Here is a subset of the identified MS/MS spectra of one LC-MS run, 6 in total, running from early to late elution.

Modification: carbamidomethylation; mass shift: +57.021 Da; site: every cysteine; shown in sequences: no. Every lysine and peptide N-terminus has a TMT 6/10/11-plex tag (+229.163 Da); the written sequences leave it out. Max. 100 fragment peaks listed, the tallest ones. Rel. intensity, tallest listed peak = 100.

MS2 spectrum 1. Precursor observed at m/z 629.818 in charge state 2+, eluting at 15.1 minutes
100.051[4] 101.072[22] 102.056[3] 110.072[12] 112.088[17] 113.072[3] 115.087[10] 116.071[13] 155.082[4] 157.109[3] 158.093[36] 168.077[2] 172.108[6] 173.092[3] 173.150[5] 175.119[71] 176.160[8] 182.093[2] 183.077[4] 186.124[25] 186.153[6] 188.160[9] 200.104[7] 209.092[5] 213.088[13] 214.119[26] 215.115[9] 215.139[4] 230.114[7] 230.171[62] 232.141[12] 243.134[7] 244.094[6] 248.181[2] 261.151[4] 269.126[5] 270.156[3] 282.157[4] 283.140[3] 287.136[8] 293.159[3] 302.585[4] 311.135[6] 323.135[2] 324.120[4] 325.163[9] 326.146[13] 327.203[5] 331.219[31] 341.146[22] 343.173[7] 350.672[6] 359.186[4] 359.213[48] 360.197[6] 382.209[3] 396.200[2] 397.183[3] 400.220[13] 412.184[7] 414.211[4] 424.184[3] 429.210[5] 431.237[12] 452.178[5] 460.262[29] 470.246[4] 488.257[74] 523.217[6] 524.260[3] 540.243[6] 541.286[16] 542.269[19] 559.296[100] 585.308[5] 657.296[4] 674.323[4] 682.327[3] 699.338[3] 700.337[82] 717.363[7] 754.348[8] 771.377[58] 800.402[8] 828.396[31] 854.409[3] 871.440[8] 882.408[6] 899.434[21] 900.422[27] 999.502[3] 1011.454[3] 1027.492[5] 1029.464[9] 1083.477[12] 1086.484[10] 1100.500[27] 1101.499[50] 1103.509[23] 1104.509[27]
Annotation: 175.119 (y1); 232.141 (y2); 360.197 (y3); 431.237 (y4); 559.296 (y5); 674.323 (y6); 771.377 (y7); 900.422 (y8); 359.213 (b1); 488.257 (b2); 585.308 (b3); 700.337 (b4); 828.396 (b5); 899.434 (b6); 1027.492 (b7); 157.109 (y1-H2O); 158.093 (y1-NH3); 215.115 (y2-NH3); 343.173 (y3-NH3); 414.211 (y4-NH3); 542.269 (y5-NH3); 657.296 (y6-NH3); 754.348 (y7-NH3); 470.246 (b2-H2O); 682.327 (b4-H2O); 882.408 (b6-NH3); 331.219 (a1); 460.262 (a2); 800.402 (a5); 871.440 (a6); 999.502 (a7); 172.108 (int(QA-CO)); 200.104 (int(QA)); 213.088 (int(PD)); 244.094 (int(DQ)); 341.146 (int(PDQ)); 412.184 (int(PDQA)); 540.243 (int(PDQAQ)); 101.072 (Q immonium); 102.056 (E immonium); 112.088 (R-NH3 immonium); 230.171 (intact tag)
Best hit: EEPDQAQGR
Estimated probability: 0.99

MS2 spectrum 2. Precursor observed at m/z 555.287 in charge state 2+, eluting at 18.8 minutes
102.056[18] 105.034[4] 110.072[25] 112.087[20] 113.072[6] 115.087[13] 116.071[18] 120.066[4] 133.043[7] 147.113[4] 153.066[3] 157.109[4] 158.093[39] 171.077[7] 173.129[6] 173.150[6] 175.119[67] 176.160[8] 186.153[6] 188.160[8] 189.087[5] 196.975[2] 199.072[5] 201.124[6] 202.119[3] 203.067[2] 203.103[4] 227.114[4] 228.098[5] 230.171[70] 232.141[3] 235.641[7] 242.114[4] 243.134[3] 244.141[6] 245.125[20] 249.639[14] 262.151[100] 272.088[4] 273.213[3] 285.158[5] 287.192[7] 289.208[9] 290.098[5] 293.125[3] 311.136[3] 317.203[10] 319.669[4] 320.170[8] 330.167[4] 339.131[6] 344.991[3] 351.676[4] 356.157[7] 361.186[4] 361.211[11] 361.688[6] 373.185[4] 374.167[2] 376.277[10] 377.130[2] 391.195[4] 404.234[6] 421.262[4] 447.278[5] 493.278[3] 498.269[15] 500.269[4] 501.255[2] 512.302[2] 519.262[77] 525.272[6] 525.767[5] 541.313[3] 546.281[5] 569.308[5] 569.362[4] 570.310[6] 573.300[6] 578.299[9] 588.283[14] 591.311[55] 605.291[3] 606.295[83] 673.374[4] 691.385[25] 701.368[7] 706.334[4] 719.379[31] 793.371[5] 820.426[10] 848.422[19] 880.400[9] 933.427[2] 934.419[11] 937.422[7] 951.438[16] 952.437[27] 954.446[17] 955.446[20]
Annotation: 175.119 (y1); 262.151 (y2); 391.195 (y3); 591.311 (y5); 706.334 (y6); 793.371 (y7); 317.203 (b1); 404.234 (b2); 519.262 (b3); 606.295 (b4); 719.379 (b5); 848.422 (b6); 157.109 (y1-H2O); 158.093 (y1-NH3); 244.141 (y2-H2O); 245.125 (y2-NH3); 373.185 (y3-H2O); 374.167 (y3-NH3); 573.300 (y5-H2O); 501.255 (b3-H2O); 588.283 (b4-H2O); 701.368 (b5-H2O); 289.208 (a1); 578.299 (a4); 691.385 (a5); 820.426 (a6); 546.281 (prec-H2O^2); 173.129 (int(SL-CO)); 201.124 (int(SL)); 203.067 (int(SD)); 243.134 (int(LE)); 272.088 (int(SDS-H2O)); 290.098 (int(SDS)); 330.167 (int(SLE)); 102.056 (E immonium); 112.087 (R-NH3 immonium); 230.171 (intact tag)
Best hit: SSDSLESR
Estimated probability: 0.99

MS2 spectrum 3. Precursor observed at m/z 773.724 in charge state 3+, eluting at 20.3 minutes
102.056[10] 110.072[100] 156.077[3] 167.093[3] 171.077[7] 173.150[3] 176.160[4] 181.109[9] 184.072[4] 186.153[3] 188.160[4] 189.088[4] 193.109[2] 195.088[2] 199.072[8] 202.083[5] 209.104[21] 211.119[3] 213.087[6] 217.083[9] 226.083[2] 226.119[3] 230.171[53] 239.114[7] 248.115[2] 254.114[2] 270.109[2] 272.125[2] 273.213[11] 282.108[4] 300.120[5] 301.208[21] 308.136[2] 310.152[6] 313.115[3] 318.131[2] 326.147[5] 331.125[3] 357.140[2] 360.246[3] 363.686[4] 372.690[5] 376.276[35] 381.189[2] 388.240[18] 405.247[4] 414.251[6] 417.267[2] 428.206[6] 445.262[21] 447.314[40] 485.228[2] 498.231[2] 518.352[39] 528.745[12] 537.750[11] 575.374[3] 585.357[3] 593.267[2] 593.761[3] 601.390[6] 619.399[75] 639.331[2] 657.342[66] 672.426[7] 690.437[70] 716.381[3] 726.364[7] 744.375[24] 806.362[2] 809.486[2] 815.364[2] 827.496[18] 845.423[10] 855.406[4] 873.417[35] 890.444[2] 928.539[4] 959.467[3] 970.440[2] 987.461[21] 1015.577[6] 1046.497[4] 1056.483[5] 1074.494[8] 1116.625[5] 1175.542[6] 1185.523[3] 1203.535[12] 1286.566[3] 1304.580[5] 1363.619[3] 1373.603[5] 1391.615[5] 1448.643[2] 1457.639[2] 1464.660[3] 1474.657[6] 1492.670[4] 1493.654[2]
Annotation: 376.276 (y1); 447.314 (y2); 518.352 (y3); 619.399 (y4); 690.437 (y5); 827.496 (y6); 414.251 (y6^2); 928.539 (y7); 1015.577 (y8); 1116.625 (y9); 301.208 (b1); 388.240 (b2); 445.262 (b3); 657.342 (b5); 744.375 (b6); 873.417 (b7); 987.461 (b8); 1074.494 (b9); 1203.535 (b10); 1304.580 (b11); 1391.615 (b12); 1492.670 (b13); 815.364 (b14^2); 601.390 (y4-H2O); 672.426 (y5-H2O); 809.486 (y6-H2O); 405.247 (y6-H2O^2); 639.331 (b5-H2O); 726.364 (b6-H2O); 855.406 (b7-H2O); 970.440 (b8-NH3); 1056.483 (b9-H2O); 1185.523 (b10-H2O); 1286.566 (b11-H2O); 1373.603 (b12-H2O); 1474.657 (b13-H2O); 806.362 (b14-H2O^2); 273.213 (a1); 360.246 (a2); 417.267 (a3); 716.381 (a6); 845.423 (a7); 959.467 (a8); 1046.497 (a9); 1175.542 (a10); 1363.619 (a12); 1464.660 (a13); 171.077 (int(TS-H2O)); 181.109 (int(HA-CO)); 184.072 (int(NS-H2O)); 189.088 (int(TS)); 199.072 (int(SE-H2O)); 202.083 (int(NS)); 209.104 (int(HA)); 211.119 (int(TH-CO)); 213.087 (int(PD)); 217.083 (int(SE)); 239.114 (int(TH)); 270.109 (int(GPD)); 282.108 (int(PDS-H2O)); 300.120 (int(PDS)); 308.136 (int(STH-H2O)); 310.152 (int(THA)); 313.115 (int(SEN-H2O)); 318.131 (int(SET)); 326.147 (int(STH)); 331.125 (int(SEN)); 357.140 (int(SGPD)); 381.189 (int(HATA)); 102.056 (E immonium); 110.072 (H immonium); 230.171 (intact tag)
Best hit: ASGPDSENSETSTHATAAK
Estimated probability: 0.99

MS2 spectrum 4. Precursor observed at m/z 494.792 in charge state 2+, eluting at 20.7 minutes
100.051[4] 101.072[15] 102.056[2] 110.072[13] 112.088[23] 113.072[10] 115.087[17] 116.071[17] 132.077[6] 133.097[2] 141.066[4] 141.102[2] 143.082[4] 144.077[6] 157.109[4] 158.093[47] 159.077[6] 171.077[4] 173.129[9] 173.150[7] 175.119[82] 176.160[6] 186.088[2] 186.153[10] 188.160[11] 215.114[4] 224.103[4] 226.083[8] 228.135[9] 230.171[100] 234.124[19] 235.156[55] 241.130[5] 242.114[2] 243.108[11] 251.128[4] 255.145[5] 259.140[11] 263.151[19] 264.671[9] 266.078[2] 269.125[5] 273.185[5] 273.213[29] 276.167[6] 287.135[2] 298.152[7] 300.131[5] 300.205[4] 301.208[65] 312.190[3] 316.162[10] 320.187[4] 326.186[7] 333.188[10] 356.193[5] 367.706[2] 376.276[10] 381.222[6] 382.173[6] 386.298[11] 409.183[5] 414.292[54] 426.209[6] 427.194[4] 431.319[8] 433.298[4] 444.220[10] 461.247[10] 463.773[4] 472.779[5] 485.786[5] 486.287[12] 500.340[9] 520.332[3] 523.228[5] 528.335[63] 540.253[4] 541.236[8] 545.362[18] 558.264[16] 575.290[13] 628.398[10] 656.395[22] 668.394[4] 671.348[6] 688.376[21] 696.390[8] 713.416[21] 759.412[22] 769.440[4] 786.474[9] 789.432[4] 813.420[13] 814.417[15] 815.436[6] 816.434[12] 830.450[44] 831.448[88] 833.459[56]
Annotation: 175.119 (y1); 276.167 (y2); 333.188 (y3); 461.247 (y4); 575.290 (y5); 688.376 (y6); 301.208 (b1); 414.292 (b2); 528.335 (b3); 656.395 (b4); 713.416 (b5); 157.109 (y1-H2O); 158.093 (y1-NH3); 259.140 (y2-NH3); 316.162 (y3-NH3); 444.220 (y4-NH3); 558.264 (y5-NH3); 671.348 (y6-NH3); 696.390 (b5-NH3); 273.213 (a1); 386.298 (a2); 500.340 (a3); 628.398 (a4); 485.786 (prec-H2O^2); 269.125 (int(QGT-H2O)); 287.135 (int(QGT)); 300.131 (int(NQG)); 356.193 (int(LNQ)); 101.072 (Q immonium); 112.088 (R-NH3 immonium); 230.171 (intact tag)
Best hit: ALNQGTR
Estimated probability: 0.99

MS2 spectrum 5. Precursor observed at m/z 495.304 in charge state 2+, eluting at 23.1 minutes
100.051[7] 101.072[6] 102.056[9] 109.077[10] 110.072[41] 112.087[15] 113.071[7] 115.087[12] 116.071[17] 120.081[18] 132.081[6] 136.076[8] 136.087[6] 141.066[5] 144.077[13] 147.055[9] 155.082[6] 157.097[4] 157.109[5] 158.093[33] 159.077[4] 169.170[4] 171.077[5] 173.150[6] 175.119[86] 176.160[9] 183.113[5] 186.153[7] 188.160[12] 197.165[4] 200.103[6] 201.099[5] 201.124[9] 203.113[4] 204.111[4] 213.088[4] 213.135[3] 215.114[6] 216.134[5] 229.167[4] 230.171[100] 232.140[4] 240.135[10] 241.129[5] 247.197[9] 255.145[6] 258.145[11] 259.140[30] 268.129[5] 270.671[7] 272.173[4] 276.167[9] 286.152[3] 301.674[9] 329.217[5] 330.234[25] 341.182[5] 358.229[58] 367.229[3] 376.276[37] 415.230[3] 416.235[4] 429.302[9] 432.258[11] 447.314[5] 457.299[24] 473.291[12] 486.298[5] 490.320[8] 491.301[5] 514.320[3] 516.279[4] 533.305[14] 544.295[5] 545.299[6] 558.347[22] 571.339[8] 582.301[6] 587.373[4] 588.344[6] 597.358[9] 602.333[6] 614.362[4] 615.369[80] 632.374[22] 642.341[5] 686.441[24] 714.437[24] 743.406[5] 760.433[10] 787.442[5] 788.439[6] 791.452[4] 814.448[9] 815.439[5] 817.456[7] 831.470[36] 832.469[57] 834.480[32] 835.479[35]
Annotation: 175.119 (y1); 276.167 (y2); 432.258 (y4); 533.305 (y5); 632.374 (y6); 358.229 (b1); 457.299 (b2); 558.347 (b3); 615.369 (b4); 714.437 (b5); 157.109 (y1-H2O); 158.093 (y1-NH3); 259.140 (y2-NH3); 415.230 (y4-NH3); 516.279 (y5-NH3); 614.362 (y6-H2O); 597.358 (b4-H2O); 330.234 (a1); 429.302 (a2); 587.373 (a4); 686.441 (a5); 486.298 (prec-H2O^2); 240.135 (int(VTG-H2O)); 258.145 (int(VTG)); 101.072 (Q immonium); 112.087 (R-NH3 immonium); 230.171 (intact tag)
Best hit: QVTGVTR
Estimated probability: 0.99

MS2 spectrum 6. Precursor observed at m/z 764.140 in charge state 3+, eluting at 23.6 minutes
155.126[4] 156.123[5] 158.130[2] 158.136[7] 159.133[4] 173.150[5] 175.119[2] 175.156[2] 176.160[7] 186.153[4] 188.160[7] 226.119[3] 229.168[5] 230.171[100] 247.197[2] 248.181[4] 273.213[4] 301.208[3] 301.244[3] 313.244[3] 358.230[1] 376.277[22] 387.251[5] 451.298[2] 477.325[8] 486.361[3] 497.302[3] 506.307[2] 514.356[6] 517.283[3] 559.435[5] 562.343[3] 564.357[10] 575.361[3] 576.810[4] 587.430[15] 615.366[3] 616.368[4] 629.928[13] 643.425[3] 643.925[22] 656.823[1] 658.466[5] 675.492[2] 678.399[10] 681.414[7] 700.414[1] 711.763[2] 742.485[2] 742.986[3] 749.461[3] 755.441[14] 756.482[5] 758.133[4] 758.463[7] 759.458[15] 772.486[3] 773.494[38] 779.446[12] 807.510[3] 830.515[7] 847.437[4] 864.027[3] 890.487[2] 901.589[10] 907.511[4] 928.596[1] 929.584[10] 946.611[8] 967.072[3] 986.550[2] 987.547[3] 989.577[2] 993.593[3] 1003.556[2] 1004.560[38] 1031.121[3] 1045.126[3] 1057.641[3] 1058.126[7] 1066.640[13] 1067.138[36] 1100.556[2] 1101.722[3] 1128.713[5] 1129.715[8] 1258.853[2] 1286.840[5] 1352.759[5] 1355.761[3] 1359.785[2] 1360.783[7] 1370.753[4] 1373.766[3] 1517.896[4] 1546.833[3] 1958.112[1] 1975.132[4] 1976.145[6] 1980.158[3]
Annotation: 376.277 (y1); 477.325 (y2); 564.357 (y3); 678.399 (y4); 779.446 (y5); 907.511 (y6); 1004.560 (y7); 681.414 (y8^2); 1517.896 (y10); 759.458 (y10^2); 587.430 (b1); 658.466 (b2); 773.494 (b3); 387.251 (b3^2); 830.515 (b4); 929.584 (b5); 1286.840 (b6); 643.925 (b6^2); 756.482 (b8^2); 864.027 (b10^2); 890.487 (y6-NH3); 986.550 (y7-H2O); 559.435 (a1); 901.589 (a5); 1258.853 (a6); 758.133 (prec-H2O^3); 758.463 (prec-NH3^3); 514.356 (int(GVK)); 230.171 (intact tag); 987.547 (y7-H2O isotope)
Best hit: KADGVKPQTNSTK
Estimated probability: 0.99

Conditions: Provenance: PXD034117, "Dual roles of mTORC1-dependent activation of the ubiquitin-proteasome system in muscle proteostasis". Derived from Mus musculus. The sample: material: skeletal muscle. Protein digestion was performed with trypsin. MS/MS acquired on Q Exactive HF.